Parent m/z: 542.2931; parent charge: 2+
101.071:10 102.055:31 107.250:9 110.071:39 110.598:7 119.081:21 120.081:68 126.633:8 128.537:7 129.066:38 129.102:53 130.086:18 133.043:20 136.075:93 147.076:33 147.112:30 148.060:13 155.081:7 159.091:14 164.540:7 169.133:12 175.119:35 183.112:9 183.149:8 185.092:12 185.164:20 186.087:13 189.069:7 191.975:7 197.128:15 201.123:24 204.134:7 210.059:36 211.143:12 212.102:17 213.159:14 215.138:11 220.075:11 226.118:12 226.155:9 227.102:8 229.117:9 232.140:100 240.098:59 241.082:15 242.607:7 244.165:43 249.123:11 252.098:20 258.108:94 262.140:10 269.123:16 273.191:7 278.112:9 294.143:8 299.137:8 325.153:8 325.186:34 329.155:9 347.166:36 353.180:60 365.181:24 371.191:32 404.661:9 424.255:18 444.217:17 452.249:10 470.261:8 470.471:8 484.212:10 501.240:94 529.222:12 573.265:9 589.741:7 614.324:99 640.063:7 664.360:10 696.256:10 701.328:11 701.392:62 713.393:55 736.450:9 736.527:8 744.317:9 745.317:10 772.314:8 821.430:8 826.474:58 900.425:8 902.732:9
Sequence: EQIVIGPN[Deamidated]GR
Certainty: 0.98
PTMs: deamidation on N8; Chemical formula: C46H78N14O16; Theoretical neutral mass: 1082.5720 Da; Error: -0.3 ppm; Bond coverage: 8 of 9; From protein: Collagen alpha-1(I) chain-like (LOC116308160, A0A6P8J357); Observed mass: 1082.572 Da; Order not shown by the fragments: E1-Q2
Explained peaks: {"101.071": "Q immonium", "102.055": "a1", "155.081": "internal GP", "175.119": "y1", "185.164": "internal IV-28", "213.159": "internal IV", "232.140": "y2", "240.098": "b2-18", "241.082": "b2-17", "242.607": "y5-17^2", "258.108": "b2", "329.155": "y3-18", "347.166": "y3", "353.180": "b3-18", "371.191": "b3", "444.217": "y4", "452.249": "b4-18", "470.261": "b4", "484.212": "y5-17", "501.240": "y5", "614.324": "y6", "713.393": "y7", "826.474": "y8"}

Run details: The sample is from Actinia fragacea. Conditions of this sample: extract: SDT buffer protein extract, trypsin digest. The digestion used trypsin. Mass spectrometer used: Q Exactive HF.